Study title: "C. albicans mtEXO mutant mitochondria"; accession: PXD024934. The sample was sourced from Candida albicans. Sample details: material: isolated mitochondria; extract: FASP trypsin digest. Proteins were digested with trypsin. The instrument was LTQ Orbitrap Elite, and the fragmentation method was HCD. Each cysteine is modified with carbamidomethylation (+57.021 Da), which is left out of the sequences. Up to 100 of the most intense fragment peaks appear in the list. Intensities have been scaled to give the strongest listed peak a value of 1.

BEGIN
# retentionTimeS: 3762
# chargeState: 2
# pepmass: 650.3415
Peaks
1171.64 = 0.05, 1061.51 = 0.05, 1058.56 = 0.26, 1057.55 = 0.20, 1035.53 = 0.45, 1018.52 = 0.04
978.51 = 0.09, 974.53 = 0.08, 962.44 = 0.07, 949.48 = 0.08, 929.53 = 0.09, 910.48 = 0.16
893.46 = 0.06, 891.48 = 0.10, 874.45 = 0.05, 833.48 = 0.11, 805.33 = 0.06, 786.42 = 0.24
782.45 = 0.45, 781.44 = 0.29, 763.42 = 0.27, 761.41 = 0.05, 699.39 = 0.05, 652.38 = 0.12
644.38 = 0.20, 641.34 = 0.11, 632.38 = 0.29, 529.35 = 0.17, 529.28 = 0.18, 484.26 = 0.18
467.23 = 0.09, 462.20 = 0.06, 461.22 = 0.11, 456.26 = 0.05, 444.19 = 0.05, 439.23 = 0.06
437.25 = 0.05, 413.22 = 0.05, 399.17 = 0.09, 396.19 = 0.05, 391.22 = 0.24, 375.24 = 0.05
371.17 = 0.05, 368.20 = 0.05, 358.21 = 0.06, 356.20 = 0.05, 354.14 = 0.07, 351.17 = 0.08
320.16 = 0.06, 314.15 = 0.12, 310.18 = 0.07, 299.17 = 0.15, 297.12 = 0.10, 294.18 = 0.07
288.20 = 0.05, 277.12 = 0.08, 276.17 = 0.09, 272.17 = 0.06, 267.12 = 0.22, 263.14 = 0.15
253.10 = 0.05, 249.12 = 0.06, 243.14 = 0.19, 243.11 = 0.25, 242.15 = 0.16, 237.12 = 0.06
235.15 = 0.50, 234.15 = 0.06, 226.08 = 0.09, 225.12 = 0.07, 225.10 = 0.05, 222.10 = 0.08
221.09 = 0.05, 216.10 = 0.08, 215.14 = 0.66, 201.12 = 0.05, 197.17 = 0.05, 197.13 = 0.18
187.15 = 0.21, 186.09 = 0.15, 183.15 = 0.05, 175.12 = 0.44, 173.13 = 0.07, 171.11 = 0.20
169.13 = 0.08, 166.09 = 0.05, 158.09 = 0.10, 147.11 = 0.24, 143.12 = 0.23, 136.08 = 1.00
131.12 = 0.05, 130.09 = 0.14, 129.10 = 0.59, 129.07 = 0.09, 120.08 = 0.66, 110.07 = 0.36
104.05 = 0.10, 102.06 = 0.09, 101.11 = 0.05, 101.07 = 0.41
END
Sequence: EIFEHDQLIR
How sure: confident
Explained intensity: 32%
Bonds covered: 7 of 9
Protein's organism: Candida albicans
Measured neutral mass: 1298.668 Da
Residues the ladder does not order: E1-I2, Q7-L8
Fragment assignments: y1 175.12 | y2 288.20 | y4 529.35 | y5 644.38 | y6 781.44 | y6++ 391.22 | y7 910.48 | y8 1057.55 | y8++ 529.28 | b2 243.14 | y1-NH3 158.09 | b2-H2O 225.12 | a1 102.06 | a2 215.14 | p-H2O++ 641.34 | imm. Q 101.07 | imm. H 110.07 | imm. F 120.08 | y8 isotope 1058.56
Looks chimeric with: VYGSQMGSLVTR (2+, m/z 649.34): b2 263.14 | y2 276.17 | b3 320.16 | y3 375.24 | y6 632.38 | y7 763.42 | y8 891.48 | y9 978.51 | y10 1035.53